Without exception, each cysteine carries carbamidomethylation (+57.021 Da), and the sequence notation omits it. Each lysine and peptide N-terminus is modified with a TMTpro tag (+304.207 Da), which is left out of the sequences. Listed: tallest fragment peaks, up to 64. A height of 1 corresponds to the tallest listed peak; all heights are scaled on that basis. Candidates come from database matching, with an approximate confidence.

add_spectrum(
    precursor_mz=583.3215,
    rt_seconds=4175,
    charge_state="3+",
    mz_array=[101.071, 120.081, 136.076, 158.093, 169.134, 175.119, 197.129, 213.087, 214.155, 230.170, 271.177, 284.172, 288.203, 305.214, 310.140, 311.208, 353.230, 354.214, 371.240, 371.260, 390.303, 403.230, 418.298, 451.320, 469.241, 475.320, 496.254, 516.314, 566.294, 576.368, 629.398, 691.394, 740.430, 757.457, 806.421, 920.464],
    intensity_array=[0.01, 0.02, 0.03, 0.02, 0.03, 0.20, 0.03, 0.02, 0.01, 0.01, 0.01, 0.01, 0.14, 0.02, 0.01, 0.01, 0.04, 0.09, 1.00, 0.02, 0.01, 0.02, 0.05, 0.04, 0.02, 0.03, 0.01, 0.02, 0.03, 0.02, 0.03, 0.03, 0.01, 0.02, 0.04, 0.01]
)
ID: LGTDDNAQLLDIR
Estimated confidence: 0.99
Formula: C68[13C]7H127N19[15N]2O26
Cleavages seen: 12 of 12
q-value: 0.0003
Neutral mass: 1746.943 Da
Stretches of unproven order: none
Fragment annotation:
| m/z | ion |
|---|---|
| 175.119 | y1 |
| 288.203 | y2 |
| 403.230 | y3 |
| 516.314 | y4 |
| 629.398 | y5 |
| 757.457 | y6 |
| 418.298 | b1 |
| 475.320 | b2 |
| 576.368 | b3 |
| 691.394 | b4 |
| 806.421 | b5 |
| 920.464 | b6 |
| 158.093 | y1-17 |
| 271.177 | y2-17 |
| 740.430 | y6-17 |
| 390.303 | a1 |
| 101.071 | Imm-Q |
| 305.214 | whole tag |

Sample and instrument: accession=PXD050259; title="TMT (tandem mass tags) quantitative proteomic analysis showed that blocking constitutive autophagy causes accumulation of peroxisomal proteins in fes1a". Sample origin: Arabidopsis thaliana. Sample conditions: material: seedlings; medium: MS solid medium. Enzyme: trypsin. The mass spectrometer used was Q Exactive HF, with HCD as the fragmentation method.